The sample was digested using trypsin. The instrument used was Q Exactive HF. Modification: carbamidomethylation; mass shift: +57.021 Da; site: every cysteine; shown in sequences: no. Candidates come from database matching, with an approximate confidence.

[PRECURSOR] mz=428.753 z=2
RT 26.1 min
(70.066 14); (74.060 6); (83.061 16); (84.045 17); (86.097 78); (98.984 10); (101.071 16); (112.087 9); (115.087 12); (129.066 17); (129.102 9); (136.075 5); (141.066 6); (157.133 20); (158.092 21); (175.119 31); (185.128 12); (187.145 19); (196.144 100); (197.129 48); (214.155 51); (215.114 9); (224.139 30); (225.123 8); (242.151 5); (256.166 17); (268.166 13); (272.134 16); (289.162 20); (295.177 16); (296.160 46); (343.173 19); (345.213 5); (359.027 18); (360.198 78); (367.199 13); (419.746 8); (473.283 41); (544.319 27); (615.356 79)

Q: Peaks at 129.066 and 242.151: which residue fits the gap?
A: The residue matching the gap of 113.085 is leucine or isoleucine (L/I), residue mass 113.084.

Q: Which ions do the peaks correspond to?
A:
  175.12 y1
  360.20 y3
  473.28 y4
  544.32 y5
  615.36 y6
  129.07 b2
  242.15 b3
  158.09 y1-NH3
  343.17 y3-NH3
  224.14 b3-H2O
  295.18 b4-H2O
  101.07 a2
  214.16 a3
  419.75 p-H2O++
  157.13 int(IA-CO)
  185.13 int(IA)
  256.17 int(IAA)
  86.10 immonium L/I
  112.09 immonium R-NH3

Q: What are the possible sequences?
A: AGIAAINAR
Est. probability: 98%